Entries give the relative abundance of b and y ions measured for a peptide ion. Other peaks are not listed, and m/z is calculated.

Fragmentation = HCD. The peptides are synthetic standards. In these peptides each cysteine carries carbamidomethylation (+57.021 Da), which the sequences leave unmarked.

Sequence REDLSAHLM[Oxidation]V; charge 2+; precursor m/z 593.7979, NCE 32
265.122 170 y2
378.206 90 y3
401.178 110 b3
405.199 999 b7^2+
461.741 380 b8^2+
514.262 30 b4
515.265 50 y4
535.258 340 b9^2+
586.302 20 y5
601.294 50 b5
672.331 539 b6
673.334 120 y6
786.418 20 y7
809.390 400 b7
922.474 110 b8

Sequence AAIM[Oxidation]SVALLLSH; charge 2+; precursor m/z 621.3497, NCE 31
143.081 160 b2
156.077 460 y1
243.109 639 y2
256.166 619 b3
356.193 470 y3
403.201 380 b4
469.277 360 y4
490.233 80 b5
493.771 300 y9^2+
550.313 450 y10^2+
582.361 310 y5
585.831 20 y11^2+
653.398 839 y6
660.339 50 b7
752.466 300 y7
773.423 50 b8
839.499 999 y8
886.507 20 b9
986.534 569 y9
1099.618 60 y10

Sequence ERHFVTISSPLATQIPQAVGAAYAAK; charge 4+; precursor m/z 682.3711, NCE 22
442.243 31 b7^2+
446.910 78 b12^3+
480.593 109 b13^3+
523.287 94 y5
523.785 999 y11^2+
529.275 62 b9^2+
560.974 156 b15^3+
580.327 78 y12^2+
634.343 109 b11^2+
651.346 203 y7
659.690 94 b18^3+
669.862 219 b12^2+
720.386 78 b13^2+
750.414 94 y8
784.415 749 b14^2+
821.452 94 y9
835.467 62 y17^2+
840.957 702 b15^2+
949.510 31 y10
953.513 47 b17^2+
989.031 78 b18^2+
1046.563 593 y11
1057.542 16 b9
1159.647 16 y12

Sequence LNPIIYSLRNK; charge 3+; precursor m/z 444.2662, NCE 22
228.134 140 b2
390.722 10 y6^2+
447.264 30 y7^2+
503.806 20 y8^2+
552.332 999 y9^2+
609.354 80 y10^2+
617.373 10 y5
780.436 30 y6
893.520 40 y7

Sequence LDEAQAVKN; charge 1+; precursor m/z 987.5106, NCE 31
229.118 280 b2
261.156 579 y2
358.161 240 b3
360.224 230 y3
429.198 450 b4
431.261 300 y4
557.257 260 b5
628.294 999 b6
630.357 270 y6
727.362 390 b7
759.400 260 y7

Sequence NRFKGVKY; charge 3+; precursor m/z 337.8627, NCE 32
182.081 440 y1
271.151 999 b2
302.172 97 b5^2+
310.176 709 y2
415.753 107 b7^2+
418.220 333 b3
466.266 226 y4
546.315 322 b4
603.336 333 b5
702.405 172 b6

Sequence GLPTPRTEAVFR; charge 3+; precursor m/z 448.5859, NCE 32
171.113 240 b2
175.119 90 y1
322.187 20 y2
439.746 20 y7^2+
488.272 999 y8^2+
492.293 50 y4
538.796 340 y9^2+
587.322 839 y10^2+
722.383 40 y6
852.457 20 b8